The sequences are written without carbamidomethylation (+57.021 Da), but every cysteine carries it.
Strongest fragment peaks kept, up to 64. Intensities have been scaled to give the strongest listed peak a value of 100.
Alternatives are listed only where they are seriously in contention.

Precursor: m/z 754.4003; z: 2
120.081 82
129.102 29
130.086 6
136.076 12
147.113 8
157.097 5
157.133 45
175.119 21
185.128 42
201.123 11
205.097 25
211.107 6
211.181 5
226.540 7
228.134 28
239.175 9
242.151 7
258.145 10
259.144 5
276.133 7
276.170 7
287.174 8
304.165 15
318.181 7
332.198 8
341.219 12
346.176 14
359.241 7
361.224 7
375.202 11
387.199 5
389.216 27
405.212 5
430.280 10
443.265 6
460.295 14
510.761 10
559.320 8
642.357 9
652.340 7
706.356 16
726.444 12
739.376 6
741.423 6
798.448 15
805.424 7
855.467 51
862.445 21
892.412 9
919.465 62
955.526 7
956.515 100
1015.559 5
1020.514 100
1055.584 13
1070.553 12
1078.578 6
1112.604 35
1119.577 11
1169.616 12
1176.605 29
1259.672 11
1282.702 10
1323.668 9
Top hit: AIFGVTGGVM[+15.9949]EAALR
Estimated probability: 50%
Also possible: ALFGVTGGVM[+15.9949]EAALR, 50%
Identified fragments under the best match:
120.081 82 immonium F
129.102 29 internal GV-CO
130.086 6 unknown
136.076 12 unknown
147.113 8 unknown
157.097 5 internal GV
157.133 45 a2
175.119 21 y1
185.128 42 b2
201.123 11 internal VT
205.097 25 internal FG
211.107 6 unknown
211.181 5 unknown
226.540 7 unknown
228.134 28 unknown
239.175 9 unknown
242.151 7 unknown
258.145 10 internal GVT
259.144 5 unknown
276.133 7 unknown
276.170 7 unknown
287.174 8 unknown
304.165 15 internal FGV
318.181 7 internal IFG
332.198 8 b3
341.219 12 unknown
346.176 14 unknown
359.241 7 y3
361.224 7 a4
375.202 11 unknown
387.199 5 unknown
389.216 27 b4
405.212 5 internal FGVT
430.280 10 y4
443.265 6 unknown
460.295 14 unknown
510.761 10 y10²⁺
559.320 8 y5
642.357 9 y6-CH4SO
652.340 7 unknown
706.356 16 y6
726.444 12 unknown
739.376 6 unknown
741.423 6 y7-CH4SO
798.448 15 y8-CH4SO
805.424 7 y7
855.467 51 y9-CH4SO
862.445 21 y8
892.412 9 unknown
919.465 62 y9
955.526 7 unknown
956.515 100 y10-CH4SO
1015.559 5 unknown
1020.514 100 y10
1055.584 13 y11-CH4SO
1070.553 12 unknown
1078.578 6 unknown
1112.604 35 y12-CH4SO
1119.577 11 y11
1169.616 12 unknown
1176.605 29 y12
1259.672 11 y13-CH4SO
1282.702 10 unknown
1323.668 9 y13

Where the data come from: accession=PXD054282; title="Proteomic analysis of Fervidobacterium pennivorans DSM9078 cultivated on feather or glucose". Origin (species): Fervidobacterium pennivorans DSM 9078. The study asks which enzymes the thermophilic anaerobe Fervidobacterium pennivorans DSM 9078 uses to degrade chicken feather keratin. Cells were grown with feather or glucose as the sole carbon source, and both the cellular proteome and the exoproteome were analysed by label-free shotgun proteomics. Recorded for this sample: strain: DSM 9078; genome: CP003260. Peptides were produced with trypsin as the protease. Measured on Orbitrap Exploris 480.